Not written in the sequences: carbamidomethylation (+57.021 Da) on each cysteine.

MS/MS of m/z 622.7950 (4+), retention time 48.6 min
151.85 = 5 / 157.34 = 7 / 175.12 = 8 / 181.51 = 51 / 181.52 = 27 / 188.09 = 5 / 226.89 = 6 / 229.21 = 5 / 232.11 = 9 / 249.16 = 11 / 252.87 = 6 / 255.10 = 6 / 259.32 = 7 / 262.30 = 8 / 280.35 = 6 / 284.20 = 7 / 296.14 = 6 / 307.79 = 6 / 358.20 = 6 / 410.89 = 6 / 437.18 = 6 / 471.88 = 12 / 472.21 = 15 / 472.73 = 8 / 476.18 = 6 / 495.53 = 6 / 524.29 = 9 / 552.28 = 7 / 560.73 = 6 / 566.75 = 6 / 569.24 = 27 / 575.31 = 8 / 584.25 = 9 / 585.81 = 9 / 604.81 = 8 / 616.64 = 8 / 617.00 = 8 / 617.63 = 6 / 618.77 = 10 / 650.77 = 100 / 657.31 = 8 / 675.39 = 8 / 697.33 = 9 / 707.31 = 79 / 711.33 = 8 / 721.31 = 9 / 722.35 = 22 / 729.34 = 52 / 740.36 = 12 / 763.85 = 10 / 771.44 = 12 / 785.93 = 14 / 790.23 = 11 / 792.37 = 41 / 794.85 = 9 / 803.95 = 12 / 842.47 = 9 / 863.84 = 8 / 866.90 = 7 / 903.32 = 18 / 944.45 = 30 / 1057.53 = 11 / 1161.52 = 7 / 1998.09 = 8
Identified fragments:
  175.12 y1 +R
  437.18 y3 +M[Oxidation]D
  584.25 y4 +F
  721.31 y5 +H
  569.24 y9^2
  650.77 y10^2 +Y
  707.31 y11^2 +L
  471.88 y11^3
  763.85 y12^2 +L
  792.37 y13^2 +G
  657.31 y5-CH4SO
  560.73 y9-NH3^2
  618.77 y10-CH4SO^2
  552.28 b5-H2O
  740.36 b7-H2O
  944.45 b9-H2O
  472.73 b9-H2O^2
  1057.53 b10-H2O
  585.81 b11-H2O^2
  284.20 internal-GLL
  472.21 y11^3 isotope
Best match: EPNKTSTFGLLYNNSTHFM[Oxidation]DR (0.99)
Modified residues: oxidation on M19
Chemical formula: C108H162N30O36S
Theoretical neutral mass: 2487.1489 Da
Mass error: +0.8 ppm
Cleavages seen: 9 of 20
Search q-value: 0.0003
Organism: Chlamydomonas reinhardtii
Order not fixed by the main ion series: E1-F8, N13-T16, M19-D20

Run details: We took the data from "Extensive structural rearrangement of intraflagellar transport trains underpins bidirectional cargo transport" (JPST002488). The sample derives from Chlamydomonas reinhardtii. The study determines the structure of retrograde intraflagellar transport trains in Chlamydomonas cilia using cryo-electron tomography and in situ cross-linking mass spectrometry. Cilia from a temperature-sensitive dynein-2 mutant, shifted to the restrictive temperature to enrich retrograde trains, were cross-linked with DSSO during deciliation. Size-exclusion fractions of the digest were analysed by LC-MS in two independent preparations. Sample details: strain: CC-4422 (dhc1b-3, mt+); genotype: dhc1b-3 temperature-sensitive dynein-2 heavy chain mutant; material: cilia; treatment: 34 °C for 10 hours, in situ DSSO cross-linking; medium: Tris-acetate-phosphate (TAP); extract: DSSO cross-linked peptides, size exclusion chromatography fraction; fraction: SEC C4. Digestion of the proteins employed trypsin. The instrument was Orbitrap Eclipse.